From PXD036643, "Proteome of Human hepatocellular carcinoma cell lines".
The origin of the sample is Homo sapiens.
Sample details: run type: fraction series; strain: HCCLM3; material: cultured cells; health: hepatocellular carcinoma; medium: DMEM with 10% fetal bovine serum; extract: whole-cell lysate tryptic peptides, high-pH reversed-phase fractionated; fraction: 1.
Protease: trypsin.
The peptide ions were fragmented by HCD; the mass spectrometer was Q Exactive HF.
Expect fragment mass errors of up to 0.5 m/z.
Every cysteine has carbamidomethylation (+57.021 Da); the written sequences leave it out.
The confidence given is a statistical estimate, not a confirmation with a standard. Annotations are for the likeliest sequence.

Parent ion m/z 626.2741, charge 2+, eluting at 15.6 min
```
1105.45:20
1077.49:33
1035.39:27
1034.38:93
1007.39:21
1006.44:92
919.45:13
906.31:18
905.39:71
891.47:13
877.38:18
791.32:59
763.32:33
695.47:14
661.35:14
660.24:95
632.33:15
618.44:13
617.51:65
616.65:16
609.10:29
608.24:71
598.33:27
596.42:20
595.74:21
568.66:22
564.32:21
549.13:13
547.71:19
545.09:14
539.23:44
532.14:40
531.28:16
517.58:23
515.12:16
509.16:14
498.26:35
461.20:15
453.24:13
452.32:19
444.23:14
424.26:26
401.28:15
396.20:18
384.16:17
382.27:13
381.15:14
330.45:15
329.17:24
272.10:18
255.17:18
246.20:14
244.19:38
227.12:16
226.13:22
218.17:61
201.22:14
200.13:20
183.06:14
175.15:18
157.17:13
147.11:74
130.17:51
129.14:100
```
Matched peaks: 129.14 -> y1-H2O+, 660.24 -> b5+, 1034.38 -> b8+, 147.11 -> y1+, 905.39 -> b7+, 617.51 -> precursor-H2O++, 218.17 -> y2+, 791.32 -> b6+, 532.14 -> b4+, 244.19 -> a2+, 1035.39 -> b8+ iso1, 329.17 -> y3-H2O+, 200.13 -> y2-H2O+, 1105.45 -> b9+, 396.20 -> b6++, 255.17 -> b2-NH3+, 906.31 -> b7+ iso1, 272.10 -> b2+, 877.38 -> a7+, 384.16 -> b3-NH3+, 515.12 -> b4-NH3+, 632.33 -> a5+, 401.28 -> b3+, 461.20 -> y4+, 444.23 -> y4-NH3+, 661.35 -> b5+ iso1
Rank 1: DREMQMNEAK (0.99)
PTMs: none; Calculated mass: 1250.5384 Da; Backbone bonds with an ion: 8 of 9; Observed mass: 1250.534 Da; Residues whose order the peaks leave open: D1-R2